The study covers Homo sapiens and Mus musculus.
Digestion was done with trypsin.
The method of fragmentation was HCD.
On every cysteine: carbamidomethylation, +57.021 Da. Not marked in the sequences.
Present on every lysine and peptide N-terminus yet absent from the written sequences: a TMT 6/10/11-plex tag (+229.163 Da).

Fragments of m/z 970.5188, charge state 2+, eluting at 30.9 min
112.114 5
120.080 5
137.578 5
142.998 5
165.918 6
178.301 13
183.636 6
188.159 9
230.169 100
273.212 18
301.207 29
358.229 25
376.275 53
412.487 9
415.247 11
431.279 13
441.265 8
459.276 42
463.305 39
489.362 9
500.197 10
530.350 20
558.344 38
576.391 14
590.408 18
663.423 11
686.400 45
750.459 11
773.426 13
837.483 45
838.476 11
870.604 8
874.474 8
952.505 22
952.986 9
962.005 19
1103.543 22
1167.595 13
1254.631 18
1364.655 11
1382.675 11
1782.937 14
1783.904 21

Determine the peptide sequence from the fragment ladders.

The precursor is at m/z 970.5188, its charge is 2+, and its neutral mass is 1939.023 Da.

The y-ion series, read from the C-terminus, with a start of 19.018 (water plus a proton):
y1 376.275: +357.257 = K(+229.16)
y2 463.305: +87.030 = S
y3 576.391: +113.086 = L/I
y4 663.423: +87.032 = S
y5 750.459: +87.036 = S
y6 837.483: +87.024 = S
y7 952.505: +115.022 = D
y9 1167.595: +215.090 = a gap, perhaps N + T, or Q + S
y10 1254.631: +87.036 = S
y11 1382.675: +128.044 = Q
What remains between the final y ion and the whole peptide (MH+)? 557.36 = residues not identified by this step

Reading from the N-terminal end, the b series starts at a proton (1.007):
b1 301.207: +300.200 = A with the terminal +229.16
b2 358.229: +57.022 = G
b3 459.276: +101.047 = T
b4 558.344: +99.068 = V
b5 686.400: +128.056 = Q
b6 773.426: +87.026 = S
b7 874.474: +101.048 = T
b9 1103.543: +229.069 = a gap, perhaps D + N
b 1364.655: +261.112 = a gap, perhaps F + N
From: last b ion; to: whole peptide (MH+ - H2O); difference: 557.36 = residues not identified by this step

Across the two ladders, b 874.474 to the complement of y 952.505: 114.06 = N

With a calculated mass of 1939.026 Da, AGTVQSTNDSSSLSK is the matched peptide. Caveat: nothing in these steps tells L from I.

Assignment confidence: secure, 99%
Assigned peaks: 230.17 -> cleaved tag; 376.28 -> y1+; 837.48 -> y6+; 686.40 -> b5+; 459.28 -> b3+; 463.31 -> y2+; 558.34 -> b4+; 301.21 -> b1+; 358.23 -> b2+; 952.51 -> y7+; 1103.54 -> b9+; 530.35 -> a4+; 962.01 -> precursor-NH3++; 273.21 -> a1+; 1254.63 -> y10+; 576.39 -> y3+; 1167.60 -> y9+; 431.28 -> a3+; 773.43 -> b6+; 1364.66 -> b12+; 1382.68 -> y11+; 663.42 -> y4+; 750.46 -> y5+; 441.27 -> b3-H2O+; 874.47 -> b7+